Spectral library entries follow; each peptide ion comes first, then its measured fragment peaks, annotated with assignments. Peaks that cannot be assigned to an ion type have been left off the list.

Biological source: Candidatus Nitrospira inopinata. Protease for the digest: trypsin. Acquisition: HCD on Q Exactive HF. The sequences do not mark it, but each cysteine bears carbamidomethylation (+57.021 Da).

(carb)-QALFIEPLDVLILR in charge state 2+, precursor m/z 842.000
• 120.08 77 (immonium F)
• 144.08 47 (a1)
• 158.09 11 (y1-NH3)
• 172.07 298 (b1)
• 175.12 93 (y1)
• 185.13 12 (int(AL))
• 226.08 51 (b2-NH3)
• 233.17 59 (int(LF-CO))
• 243.11 999 (b2)
• 243.13 20 (int(IE))
• 261.16 55 (int(LF))
• 271.18 19 (y2-NH3)
• 288.20 34 (y2)
• 326.17 24 (int(PLD))
• 328.20 97 (a3)
• 332.20 23 (int(ALF))
• 339.17 51 (b3-NH3)
• 356.19 525 (b3)
• 390.20 11 (int(FIE))
• 401.29 22 (y3)
• 425.24 22 (int(PLDV))
• 469.81 13 (y8++)
• 486.23 12 (b4-NH3)
• 503.26 155 (b4)
• 514.37 27 (y4)
• 538.33 26 (int(PLDVL))
• 613.44 172 (y5)
• 616.35 13 (b5)
• 651.41 18 (int(PLDVLI))
• 728.47 21 (y6)
• 938.60 467 (y8)
• 1049.64 51 (y9-H2O)
• 1067.65 295 (y9)
• 1180.73 292 (y10)
• 1327.80 269 (y11)
• 1440.88 26 (y12)
• 1511.92 43 (y13)
Confidence: strong

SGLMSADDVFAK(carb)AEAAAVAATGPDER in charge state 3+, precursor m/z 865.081
• 201.09 207 (int(AE))
• 213.09 46 (int(PD))
• 214.12 66 (int(AAA))
• 242.15 64 (int(AAV))
• 243.15 73 (int(AK(carb)))
• 258.15 425 (b3)
• 272.12 219 (int(AEA))
• 304.16 797 (y2)
• 313.19 86 (int(AAAV))
• 314.18 57 (int(AK(carb)A))
• 343.16 70 (int(AEAA))
• 389.19 95 (b4)
• 390.22 49 (int(FAK(carb)))
• 443.23 78 (int(AK(carb)AE))
• 476.22 153 (b5)
• 516.24 187 (y4)
• 529.24 47 (b6-H2O)
• 556.24 58 (y5-NH3)
• 573.26 741 (y5)
• 633.30 105 (b12++)
• 660.31 61 (b13-NH3++)
• 668.81 67 (b13++)
• 669.32 88 (b13++ isotope)
• 674.31 485 (y6)
• 727.34 76 (y7-H2O)
• 733.33 90 (b14++)
• 745.35 640 (y7)
• 759.30 51 (b8-H2O)
• 768.86 67 (b15++)
• 769.35 120 (b15++ isotope)
• 777.31 81 (b8)
• 798.37 84 (y8-H2O)
• 804.37 65 (b16++)
• 816.39 999 (y8)
• 858.37 61 (b9-H2O)
• 876.38 155 (b9)
• 897.45 60 (y9-H2O)
• 915.45 471 (y9)
• 986.49 370 (y10)
• 1005.44 49 (b10-H2O)
• 1023.45 58 (b10)
• 1057.53 218 (y11)
• 1076.47 46 (b11-H2O)
• 1094.48 131 (b11)
• 1128.57 122 (y12)
• 1248.57 75 (b12-NH3)
• 1257.61 117 (y13)
• 1265.58 71 (b12)
• 1328.65 62 (y14)
Confidence: strong

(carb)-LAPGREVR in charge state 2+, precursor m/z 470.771
• 70.07 587 (immonium P)
• 72.08 437 (immonium V)
• 84.05 45 (immonium E-H2O)
• 86.10 544 (immonium L/I)
• 102.06 48 (immonium E)
• 112.09 133 (immonium R-NH3)
• 129.10 451 (a1)
• 157.10 811 (b1)
• 157.11 41 (y1-H2O)
• 158.09 84 (y1-NH3)
• 175.12 840 (y1)
• 228.13 123 (b2)
• 257.16 56 (y2-NH3)
• 274.19 999 (y2)
• 311.18 32 (int(PGR))
• 348.69 958 (y6-NH3++)
• 357.21 545 (y6++)
• 384.21 113 (y7-NH3++)
• 392.73 245 (y7++)
• 403.23 53 (y3)
• 440.23 38 (int(PGRE))
• 461.77 53 (p-H2O++)
• 462.26 746 (p-NH3++)
• 538.31 64 (b5)
• 599.33 132 (y5-NH3)
• 639.36 218 (a6)
• 650.33 44 (b6-NH3)
• 667.35 246 (b6)
• 696.38 471 (y6-NH3)
• 713.41 130 (y6)
• 738.43 68 (a7)
• 766.42 74 (b7)
• 767.42 148 (y7-NH3)
• 784.44 47 (y7)
Confidence: strong